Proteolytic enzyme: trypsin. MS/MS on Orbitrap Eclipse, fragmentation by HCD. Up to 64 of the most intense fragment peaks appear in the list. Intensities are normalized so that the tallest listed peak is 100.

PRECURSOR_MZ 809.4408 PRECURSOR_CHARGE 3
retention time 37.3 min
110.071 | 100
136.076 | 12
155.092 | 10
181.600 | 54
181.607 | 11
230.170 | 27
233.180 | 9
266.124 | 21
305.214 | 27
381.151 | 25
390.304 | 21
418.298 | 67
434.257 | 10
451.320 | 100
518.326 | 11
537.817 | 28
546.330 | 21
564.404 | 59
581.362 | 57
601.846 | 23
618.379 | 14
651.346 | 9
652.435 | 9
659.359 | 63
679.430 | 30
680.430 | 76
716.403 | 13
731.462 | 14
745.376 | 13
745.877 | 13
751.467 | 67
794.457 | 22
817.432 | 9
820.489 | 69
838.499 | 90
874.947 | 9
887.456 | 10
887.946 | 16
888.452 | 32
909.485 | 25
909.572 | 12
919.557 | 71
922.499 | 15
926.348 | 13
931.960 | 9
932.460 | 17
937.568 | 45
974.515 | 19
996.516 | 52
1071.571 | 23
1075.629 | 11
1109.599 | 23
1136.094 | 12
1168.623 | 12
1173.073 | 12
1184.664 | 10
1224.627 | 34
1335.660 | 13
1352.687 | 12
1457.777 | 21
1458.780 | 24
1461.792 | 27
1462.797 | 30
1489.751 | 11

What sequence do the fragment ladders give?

The neutral mass is 2425.301 Da for the 3+ precursor at m/z 809.4408.

Reading from the C-terminal end, the y series starts at water plus a proton (19.018):
y1 451.320: +432.302 = K(+304.21)
y2 564.404: +113.084 = L/I
y3 679.430: +115.026 = D
y4 794.457: +115.027 = D
y5 909.485: +115.028 = D
y6 996.516: +87.031 = S
y7 1109.599: +113.083 = L/I
y8 1224.627: +115.028 = D
y9 1352.687: +128.060 = Q
y10 1489.751: +137.064 = H
Gap from the last y ion to MH+: 936.56 = a gap that this step does not resolve

Reading the b ions from the N-terminus, with a proton (1.007) as the start:
b1 418.298: +417.291 = L/I with the terminal +304.21
b2 581.362: +163.064 = Y
b3 680.430: +99.068 = V
b4 751.467: +71.037 = A
b5 838.499: +87.032 = S
b6 937.568: +99.069 = V

Sequence matched: (tmtpro)-IYVASVHQDLSDDDIK(tmtpro) (theoretical mass 2425.299 Da). The ladders do not distinguish L from I.

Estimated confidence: 99%
Explained peaks:
451.320  y1 +K(tmtpro)
564.404  y2 +I
679.430  y3 +D
794.457  y4 +D
909.485  y5 +D
996.516  y6 +S
1109.599  y7 +L
1224.627  y8 +D
1352.687  y9 +Q
1489.751  y10 +H
745.376  y10^2
418.298  b1 +(tmtpro)-I
581.362  b2 +Y
680.430  b3 +V
751.467  b4 +A
838.499  b5 +S
937.568  b6 +V
537.817  b7^2 +H
601.846  b8^2 +Q
659.359  b9^2 +D
931.960  b14^2
1335.660  y9-17
820.489  b5-18
919.557  b6-18
1184.664  b8-18
390.304  a1
652.435  a3
909.572  a6
266.124  HQ internal
381.151  HQD internal
110.071  immonium H
136.076  immonium Y
305.214  cleaved tag
745.877  y10^2 iso1
932.460  b14^2 iso1